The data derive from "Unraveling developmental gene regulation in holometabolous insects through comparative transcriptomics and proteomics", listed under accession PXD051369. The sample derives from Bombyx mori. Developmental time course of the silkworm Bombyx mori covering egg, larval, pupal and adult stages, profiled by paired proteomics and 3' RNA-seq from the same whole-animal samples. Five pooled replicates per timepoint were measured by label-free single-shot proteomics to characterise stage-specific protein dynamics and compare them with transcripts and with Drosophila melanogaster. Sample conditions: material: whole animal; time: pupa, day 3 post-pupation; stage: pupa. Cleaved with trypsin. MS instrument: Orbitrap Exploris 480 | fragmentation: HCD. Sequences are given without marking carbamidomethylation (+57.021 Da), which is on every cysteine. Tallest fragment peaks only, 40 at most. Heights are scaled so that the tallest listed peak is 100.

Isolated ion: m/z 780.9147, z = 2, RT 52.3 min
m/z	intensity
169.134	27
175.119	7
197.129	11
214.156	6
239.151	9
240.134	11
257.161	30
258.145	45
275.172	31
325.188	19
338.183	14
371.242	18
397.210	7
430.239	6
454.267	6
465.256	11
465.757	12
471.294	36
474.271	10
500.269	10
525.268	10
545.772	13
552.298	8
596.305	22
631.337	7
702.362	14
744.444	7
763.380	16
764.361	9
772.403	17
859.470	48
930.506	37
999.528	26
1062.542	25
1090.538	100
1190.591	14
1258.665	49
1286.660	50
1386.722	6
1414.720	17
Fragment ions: 275.17 y2 +QK, 471.29 y4 +PV, 702.36 y6 +AC, 1190.59 y10, 371.24 b3 +ITR, 744.44 b6 +PYL, 859.47 b7 +D, 430.24 b7++, 930.51 b8 +A, 465.76 b8++, 1090.54 b9 +C, 545.77 b9++, 1286.66 b11 +PV, 1414.72 b12 +Q, 257.16 y2-H2O, 258.15 y2-NH3, 454.27 y4-NH3, 197.13 b2-H2O, 1062.54 a9, 1258.67 a11, 1386.72 a12, 772.40 parent-NH3++, 325.19 internal-PVQ
Likeliest peptide: ITRPYLDACPVQK
How sure: very high
Intensity explained: 75%; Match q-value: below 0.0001